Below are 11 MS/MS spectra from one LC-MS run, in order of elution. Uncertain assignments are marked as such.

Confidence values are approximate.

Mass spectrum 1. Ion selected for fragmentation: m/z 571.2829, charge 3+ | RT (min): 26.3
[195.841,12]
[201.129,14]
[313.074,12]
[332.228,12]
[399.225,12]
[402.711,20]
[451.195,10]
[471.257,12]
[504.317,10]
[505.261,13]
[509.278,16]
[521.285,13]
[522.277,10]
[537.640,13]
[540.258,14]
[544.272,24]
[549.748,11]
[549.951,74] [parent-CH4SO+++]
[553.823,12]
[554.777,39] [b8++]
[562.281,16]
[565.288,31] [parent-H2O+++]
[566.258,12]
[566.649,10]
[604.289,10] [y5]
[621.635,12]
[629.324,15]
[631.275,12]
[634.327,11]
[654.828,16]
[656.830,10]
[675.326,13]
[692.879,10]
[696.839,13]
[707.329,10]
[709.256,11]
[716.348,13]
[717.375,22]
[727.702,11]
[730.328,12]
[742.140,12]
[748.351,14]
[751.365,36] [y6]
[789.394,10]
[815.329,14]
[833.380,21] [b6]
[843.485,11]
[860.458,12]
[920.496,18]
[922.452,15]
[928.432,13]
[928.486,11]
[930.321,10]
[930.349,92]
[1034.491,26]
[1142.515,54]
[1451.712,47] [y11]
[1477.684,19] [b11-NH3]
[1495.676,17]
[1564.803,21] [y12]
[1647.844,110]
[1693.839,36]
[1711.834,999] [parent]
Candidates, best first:
* M[Oxidation]LKEWEKFQEEAK - 0.90
Calculated monoisotopic mass: 1710.8287 Da | Precursor error: -1.1 ppm | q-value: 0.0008

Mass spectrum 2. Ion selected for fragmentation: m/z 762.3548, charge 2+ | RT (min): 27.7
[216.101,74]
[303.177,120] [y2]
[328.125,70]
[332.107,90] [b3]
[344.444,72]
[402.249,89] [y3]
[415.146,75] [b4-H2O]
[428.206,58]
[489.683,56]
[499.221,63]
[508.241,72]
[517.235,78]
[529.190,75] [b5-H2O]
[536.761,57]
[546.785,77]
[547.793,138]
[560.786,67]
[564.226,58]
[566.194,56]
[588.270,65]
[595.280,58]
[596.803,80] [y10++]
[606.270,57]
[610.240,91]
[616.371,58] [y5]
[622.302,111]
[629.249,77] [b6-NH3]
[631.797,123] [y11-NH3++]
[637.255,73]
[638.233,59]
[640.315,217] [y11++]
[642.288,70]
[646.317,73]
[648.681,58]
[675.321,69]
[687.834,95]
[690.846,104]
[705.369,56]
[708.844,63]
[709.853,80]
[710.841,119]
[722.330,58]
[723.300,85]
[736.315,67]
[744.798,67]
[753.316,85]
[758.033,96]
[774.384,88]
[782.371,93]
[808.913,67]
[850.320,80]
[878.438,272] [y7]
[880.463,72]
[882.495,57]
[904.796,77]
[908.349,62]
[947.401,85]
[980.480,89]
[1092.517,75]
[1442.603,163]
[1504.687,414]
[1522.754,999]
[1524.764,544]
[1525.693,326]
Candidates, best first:
* DESTNVDM[Oxidation]TLVQR - 0.99
Calculated monoisotopic mass: 1522.6933 Da | Precursor error: +1.1 ppm | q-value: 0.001

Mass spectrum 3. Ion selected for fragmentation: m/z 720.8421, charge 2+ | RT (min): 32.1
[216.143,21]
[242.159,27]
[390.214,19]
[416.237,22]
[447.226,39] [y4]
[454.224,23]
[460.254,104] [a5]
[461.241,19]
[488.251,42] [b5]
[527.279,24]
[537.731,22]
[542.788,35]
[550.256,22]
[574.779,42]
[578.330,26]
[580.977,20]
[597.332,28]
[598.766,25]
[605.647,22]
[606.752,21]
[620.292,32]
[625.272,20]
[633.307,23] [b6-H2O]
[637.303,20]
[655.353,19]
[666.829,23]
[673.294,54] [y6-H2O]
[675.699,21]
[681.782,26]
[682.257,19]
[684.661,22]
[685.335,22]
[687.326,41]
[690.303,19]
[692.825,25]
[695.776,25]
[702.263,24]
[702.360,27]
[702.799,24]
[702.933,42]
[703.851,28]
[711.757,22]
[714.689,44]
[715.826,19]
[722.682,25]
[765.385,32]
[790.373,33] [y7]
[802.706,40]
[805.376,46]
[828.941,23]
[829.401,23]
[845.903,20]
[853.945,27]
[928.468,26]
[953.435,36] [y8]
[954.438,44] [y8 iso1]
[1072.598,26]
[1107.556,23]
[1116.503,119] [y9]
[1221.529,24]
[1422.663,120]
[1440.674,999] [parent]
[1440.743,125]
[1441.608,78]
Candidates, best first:
* GPGLYYVDENGTR - 0.90
Calculated monoisotopic mass: 1439.6681 Da | Precursor error: +1.1 ppm | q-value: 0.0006

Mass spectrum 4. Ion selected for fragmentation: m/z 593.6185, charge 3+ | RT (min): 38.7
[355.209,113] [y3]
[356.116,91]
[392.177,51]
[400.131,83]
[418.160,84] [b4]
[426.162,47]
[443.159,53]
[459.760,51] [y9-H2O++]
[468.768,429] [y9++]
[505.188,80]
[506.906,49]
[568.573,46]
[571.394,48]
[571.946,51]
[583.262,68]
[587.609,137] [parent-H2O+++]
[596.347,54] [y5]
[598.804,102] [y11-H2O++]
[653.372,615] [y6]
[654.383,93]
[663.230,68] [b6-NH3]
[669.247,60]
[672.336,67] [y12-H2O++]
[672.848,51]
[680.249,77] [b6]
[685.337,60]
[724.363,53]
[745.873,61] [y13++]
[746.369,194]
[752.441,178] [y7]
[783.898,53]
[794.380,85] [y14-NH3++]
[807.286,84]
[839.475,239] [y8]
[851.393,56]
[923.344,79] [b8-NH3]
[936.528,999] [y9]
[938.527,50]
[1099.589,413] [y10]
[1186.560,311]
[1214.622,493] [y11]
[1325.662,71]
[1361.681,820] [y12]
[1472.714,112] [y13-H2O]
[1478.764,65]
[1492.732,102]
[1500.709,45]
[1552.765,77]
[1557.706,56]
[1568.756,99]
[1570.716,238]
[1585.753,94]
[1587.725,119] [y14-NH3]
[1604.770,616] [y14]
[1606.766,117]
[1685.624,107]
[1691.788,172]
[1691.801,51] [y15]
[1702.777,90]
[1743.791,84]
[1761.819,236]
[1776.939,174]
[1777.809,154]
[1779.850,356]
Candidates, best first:
* SSNEFDYPSVGQLAHK - 0.99
Calculated monoisotopic mass: 1777.8271 Da | Precursor error: +3.7 ppm | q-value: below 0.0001

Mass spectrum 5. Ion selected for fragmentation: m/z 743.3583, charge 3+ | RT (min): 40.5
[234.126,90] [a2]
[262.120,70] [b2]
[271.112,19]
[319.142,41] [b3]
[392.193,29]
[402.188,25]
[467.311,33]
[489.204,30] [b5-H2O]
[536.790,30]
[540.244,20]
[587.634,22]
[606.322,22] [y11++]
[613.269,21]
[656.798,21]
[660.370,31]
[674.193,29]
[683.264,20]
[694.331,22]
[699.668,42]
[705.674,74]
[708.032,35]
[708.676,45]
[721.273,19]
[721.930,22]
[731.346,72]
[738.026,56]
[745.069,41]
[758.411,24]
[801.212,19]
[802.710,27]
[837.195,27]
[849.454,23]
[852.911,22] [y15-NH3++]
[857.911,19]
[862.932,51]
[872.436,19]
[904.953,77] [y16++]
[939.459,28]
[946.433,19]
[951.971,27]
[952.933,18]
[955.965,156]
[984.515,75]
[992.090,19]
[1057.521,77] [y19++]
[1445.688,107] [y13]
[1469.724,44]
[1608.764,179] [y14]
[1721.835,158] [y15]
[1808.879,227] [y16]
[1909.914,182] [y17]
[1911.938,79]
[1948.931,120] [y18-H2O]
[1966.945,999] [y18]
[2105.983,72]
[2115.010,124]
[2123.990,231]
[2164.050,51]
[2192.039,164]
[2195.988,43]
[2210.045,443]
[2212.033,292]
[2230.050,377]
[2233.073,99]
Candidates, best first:
* NFGTSLYSM[Oxidation]IKGDTSGDYKK - 0.90
Calculated monoisotopic mass: 2227.0467 Da | Precursor error: +2.9 ppm | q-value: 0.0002

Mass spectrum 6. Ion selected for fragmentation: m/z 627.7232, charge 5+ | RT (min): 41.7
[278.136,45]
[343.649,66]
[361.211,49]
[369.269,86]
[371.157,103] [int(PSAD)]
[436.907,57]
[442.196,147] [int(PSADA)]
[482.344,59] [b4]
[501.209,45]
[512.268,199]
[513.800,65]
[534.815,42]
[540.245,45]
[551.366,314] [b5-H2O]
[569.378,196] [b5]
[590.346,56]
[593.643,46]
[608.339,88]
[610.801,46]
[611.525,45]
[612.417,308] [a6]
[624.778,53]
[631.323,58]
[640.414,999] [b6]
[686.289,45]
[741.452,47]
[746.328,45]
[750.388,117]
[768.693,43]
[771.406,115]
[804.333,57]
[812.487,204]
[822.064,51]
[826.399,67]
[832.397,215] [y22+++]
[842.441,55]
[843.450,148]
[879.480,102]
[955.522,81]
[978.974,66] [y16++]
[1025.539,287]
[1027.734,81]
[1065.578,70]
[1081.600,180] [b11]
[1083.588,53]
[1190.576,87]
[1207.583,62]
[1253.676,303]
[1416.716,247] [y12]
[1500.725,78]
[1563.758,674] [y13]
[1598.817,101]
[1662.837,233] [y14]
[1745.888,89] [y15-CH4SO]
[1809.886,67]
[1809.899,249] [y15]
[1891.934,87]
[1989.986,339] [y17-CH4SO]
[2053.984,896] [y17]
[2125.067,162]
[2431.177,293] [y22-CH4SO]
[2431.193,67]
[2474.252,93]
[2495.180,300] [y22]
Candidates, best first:
* RVIISAPSADAPM[Oxidation]FVM[Oxidation]GVNHEKYNNTLK - 0.90
Calculated monoisotopic mass: 3133.5689 Da | Precursor error: +3.4 ppm | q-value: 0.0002

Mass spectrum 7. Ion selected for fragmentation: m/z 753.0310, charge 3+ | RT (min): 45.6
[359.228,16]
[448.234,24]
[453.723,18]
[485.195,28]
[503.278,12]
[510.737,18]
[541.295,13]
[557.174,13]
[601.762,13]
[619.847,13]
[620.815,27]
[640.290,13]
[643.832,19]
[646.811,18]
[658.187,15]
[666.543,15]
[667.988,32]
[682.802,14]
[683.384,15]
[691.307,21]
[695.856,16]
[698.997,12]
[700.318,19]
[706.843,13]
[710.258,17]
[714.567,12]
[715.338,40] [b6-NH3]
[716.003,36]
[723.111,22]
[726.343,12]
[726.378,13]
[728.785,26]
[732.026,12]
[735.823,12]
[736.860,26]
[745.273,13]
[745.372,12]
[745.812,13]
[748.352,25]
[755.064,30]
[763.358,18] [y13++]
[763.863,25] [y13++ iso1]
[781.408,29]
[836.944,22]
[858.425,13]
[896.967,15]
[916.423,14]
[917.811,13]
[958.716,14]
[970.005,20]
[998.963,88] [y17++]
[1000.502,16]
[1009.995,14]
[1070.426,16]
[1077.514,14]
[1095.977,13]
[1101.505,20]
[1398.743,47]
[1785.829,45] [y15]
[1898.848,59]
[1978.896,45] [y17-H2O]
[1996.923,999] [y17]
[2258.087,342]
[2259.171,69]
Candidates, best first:
* LFPNM[Oxidation]LPSTFETQSSKEER - 0.40
* another sequence or form - 0.60

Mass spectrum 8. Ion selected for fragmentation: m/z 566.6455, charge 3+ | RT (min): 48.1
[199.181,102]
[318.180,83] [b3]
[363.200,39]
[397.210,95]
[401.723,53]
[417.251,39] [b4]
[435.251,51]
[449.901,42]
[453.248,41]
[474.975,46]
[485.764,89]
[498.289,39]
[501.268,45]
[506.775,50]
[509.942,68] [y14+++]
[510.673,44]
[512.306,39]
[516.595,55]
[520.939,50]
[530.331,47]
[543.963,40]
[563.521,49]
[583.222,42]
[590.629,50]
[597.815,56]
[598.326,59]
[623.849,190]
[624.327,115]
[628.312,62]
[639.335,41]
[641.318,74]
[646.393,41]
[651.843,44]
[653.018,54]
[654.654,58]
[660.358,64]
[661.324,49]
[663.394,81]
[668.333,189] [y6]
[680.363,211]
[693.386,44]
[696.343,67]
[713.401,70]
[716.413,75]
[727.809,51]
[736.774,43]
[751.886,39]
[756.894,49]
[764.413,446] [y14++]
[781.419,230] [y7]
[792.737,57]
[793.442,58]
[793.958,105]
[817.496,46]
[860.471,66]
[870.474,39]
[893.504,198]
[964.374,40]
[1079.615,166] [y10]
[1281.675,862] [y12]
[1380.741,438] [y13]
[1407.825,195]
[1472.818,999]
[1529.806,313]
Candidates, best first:
* AVFVSDGKILTTGFSR - 0.90
Calculated monoisotopic mass: 1696.9148 Da | Precursor error: -0.1 ppm | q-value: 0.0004

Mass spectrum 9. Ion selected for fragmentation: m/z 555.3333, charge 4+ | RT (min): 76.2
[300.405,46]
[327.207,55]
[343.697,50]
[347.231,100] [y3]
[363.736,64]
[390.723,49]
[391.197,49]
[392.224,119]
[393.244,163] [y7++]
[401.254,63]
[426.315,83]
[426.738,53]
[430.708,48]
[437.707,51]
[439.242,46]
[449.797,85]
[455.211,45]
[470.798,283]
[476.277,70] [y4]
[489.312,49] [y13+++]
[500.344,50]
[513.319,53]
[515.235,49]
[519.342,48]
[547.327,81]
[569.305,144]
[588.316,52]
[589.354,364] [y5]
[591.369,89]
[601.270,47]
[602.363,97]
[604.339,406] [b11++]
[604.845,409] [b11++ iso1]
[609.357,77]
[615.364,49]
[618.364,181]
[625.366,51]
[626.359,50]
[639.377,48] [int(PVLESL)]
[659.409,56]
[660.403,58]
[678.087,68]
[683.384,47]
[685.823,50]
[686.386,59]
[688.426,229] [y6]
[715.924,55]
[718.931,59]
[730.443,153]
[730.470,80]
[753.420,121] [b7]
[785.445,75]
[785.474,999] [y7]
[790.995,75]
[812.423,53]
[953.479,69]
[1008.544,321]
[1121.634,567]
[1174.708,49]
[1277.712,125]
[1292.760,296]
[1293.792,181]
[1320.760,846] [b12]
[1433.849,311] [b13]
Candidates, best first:
* AKPVLEDLRQGLLPVLESLK - 0.90
Calculated monoisotopic mass: 2217.3097 Da | Precursor error: -2.5 ppm | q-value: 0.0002

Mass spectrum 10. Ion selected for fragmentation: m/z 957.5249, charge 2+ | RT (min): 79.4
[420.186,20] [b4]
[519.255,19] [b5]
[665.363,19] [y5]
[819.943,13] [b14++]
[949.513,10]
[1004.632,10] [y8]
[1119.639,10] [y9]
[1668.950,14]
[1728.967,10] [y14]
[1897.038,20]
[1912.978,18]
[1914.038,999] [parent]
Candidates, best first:
* NAYAVLYDIILKNFEK - 0.90
Calculated monoisotopic mass: 1913.0299 Da | Precursor error: +2.8 ppm | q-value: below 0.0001

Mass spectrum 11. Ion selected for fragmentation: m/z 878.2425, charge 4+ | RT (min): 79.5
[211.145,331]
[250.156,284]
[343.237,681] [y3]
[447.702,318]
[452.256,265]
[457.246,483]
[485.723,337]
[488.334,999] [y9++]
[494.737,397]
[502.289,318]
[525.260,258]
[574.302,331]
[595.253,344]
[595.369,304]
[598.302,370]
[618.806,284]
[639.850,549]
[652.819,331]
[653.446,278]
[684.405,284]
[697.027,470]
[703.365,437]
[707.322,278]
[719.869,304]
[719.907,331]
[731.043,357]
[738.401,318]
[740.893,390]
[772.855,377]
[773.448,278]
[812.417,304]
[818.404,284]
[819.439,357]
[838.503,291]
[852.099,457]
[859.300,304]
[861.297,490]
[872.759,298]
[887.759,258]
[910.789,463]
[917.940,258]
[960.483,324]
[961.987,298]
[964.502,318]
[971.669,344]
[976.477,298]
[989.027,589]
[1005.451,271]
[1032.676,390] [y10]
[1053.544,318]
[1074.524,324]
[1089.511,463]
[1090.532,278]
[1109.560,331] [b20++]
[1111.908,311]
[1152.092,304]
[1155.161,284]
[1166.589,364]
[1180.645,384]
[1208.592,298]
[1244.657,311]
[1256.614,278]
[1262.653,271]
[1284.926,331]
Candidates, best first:
* YIAPTILTDVDPGTKVM[Oxidation]QEEIFGPILPIVPVK - 0.60
* another sequence or form - 0.40

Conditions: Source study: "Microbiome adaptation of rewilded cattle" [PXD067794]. The analysed material came from Bos taurus. Microbial cells washed off faeces with tert-butanol/Tween buffer, bead-beaten in SDS lysis buffer, cleaned by SDS-PAGE, in-gel trypsin digestion; nano-LC-MS/MS on a timsTOF Pro. Proteolysis was carried out with trypsin. Run on timsTOF Pro.